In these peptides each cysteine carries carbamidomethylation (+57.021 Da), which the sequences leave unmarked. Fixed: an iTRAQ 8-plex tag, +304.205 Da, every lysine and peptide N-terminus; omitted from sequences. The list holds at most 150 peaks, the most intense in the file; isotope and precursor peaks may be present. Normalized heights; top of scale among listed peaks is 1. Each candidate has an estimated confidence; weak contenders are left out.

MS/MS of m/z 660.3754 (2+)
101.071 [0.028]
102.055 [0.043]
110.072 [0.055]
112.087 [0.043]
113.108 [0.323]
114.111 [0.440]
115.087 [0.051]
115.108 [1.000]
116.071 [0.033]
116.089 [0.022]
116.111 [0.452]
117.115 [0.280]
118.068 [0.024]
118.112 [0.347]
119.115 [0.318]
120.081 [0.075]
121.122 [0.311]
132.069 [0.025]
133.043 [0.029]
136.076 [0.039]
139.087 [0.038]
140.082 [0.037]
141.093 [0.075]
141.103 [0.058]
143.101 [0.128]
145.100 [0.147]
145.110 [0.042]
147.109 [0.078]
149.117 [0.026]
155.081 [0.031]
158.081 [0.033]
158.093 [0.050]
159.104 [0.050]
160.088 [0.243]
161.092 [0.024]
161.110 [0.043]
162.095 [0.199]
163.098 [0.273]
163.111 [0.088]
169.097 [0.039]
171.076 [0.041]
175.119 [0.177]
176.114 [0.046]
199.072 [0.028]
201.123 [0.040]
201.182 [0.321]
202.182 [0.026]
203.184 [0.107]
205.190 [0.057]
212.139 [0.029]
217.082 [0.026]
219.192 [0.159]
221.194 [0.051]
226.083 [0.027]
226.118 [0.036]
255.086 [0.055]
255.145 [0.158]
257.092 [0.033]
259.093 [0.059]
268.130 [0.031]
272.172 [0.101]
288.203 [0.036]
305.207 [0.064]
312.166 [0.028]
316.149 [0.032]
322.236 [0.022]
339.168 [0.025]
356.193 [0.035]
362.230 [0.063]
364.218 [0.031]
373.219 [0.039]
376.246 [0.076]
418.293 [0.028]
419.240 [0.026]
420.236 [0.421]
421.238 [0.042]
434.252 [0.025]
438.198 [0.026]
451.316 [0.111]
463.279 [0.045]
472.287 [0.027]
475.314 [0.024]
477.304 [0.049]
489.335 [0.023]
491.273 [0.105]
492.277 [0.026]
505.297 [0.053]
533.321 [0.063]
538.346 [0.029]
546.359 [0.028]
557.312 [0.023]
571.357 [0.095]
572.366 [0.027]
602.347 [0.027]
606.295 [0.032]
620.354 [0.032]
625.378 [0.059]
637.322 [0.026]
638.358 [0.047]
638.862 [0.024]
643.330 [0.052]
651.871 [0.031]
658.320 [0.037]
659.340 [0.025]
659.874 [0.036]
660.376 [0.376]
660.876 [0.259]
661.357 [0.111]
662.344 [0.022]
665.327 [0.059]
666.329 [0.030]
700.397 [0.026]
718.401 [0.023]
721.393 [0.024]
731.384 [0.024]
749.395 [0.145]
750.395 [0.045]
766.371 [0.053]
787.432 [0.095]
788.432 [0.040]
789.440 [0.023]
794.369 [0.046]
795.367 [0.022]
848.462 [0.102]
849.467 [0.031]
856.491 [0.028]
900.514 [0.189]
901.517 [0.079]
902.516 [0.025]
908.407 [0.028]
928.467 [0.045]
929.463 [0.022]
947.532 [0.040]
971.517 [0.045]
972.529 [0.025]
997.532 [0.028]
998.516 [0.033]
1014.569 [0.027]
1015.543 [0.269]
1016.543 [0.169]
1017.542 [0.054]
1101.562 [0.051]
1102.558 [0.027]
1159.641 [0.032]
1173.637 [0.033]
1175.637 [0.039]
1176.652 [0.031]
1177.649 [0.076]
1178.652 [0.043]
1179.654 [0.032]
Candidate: DISEVVTPR
Confidence: 99%
PTMs: only the fixed ones; Chemical formula: C50[13C]7H98N15[15N]O19; Error: -2.8 ppm; Bond coverage: 8 of 8; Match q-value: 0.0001; Source protein: Complement factor B (CFB, P00751); Location: 671-679; Measured neutral mass: 1318.736 Da
Matched peaks:
ion	m/z
reporter	115.11
reporter	116.11
reporter	114.11
b1	420.24
p²⁺	660.38
reporter	118.11
reporter	113.11
reporter	119.12
reporter	121.12
reporter	117.12
p²⁺+i	660.88
y8	900.51
y1	175.12
y2-NH3	255.15
b4	749.40
b5	848.46
y2	272.17
y5	571.36
y7	787.43
y8+i	901.52
b2	533.32
y1-NH3	158.09
b4+i	750.40
immonium R-NH3	112.09
immonium E	102.06
b1+i	421.24
b6	947.53
y7+i	788.43
y3	373.22
y3-NH3	356.19
b3	620.35
int SEV	316.15
b5+i	849.47
p-NH3²⁺	651.87
y5+i	572.37
y4	472.29
b3-H2O	602.35
y6	700.40
y8+2i	902.52
b4-H2O	731.38
y7+2i	789.44

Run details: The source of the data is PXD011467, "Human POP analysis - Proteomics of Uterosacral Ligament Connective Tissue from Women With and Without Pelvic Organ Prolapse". The analysed material came from Homo sapiens. Sample conditions: material: uterosacral ligament connective tissue. Cleaved with trypsin. The instrument was Q Exactive.